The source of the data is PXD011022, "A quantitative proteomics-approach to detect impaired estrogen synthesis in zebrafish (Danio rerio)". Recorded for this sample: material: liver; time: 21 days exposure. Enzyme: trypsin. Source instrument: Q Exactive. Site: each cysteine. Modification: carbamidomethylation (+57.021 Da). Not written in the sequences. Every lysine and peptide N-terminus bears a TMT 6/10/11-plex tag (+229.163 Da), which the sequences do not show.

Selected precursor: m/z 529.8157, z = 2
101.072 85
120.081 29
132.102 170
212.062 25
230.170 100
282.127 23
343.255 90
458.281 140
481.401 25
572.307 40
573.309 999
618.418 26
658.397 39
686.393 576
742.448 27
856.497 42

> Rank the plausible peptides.
IDDLLGAL
Reliability: 99%

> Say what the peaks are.
132.102 (y1), 343.255 (b1), 458.281 (b2), 573.309 (b3), 686.393 (b4), 856.497 (b6), 658.397 (a4), 230.170 (whole tag)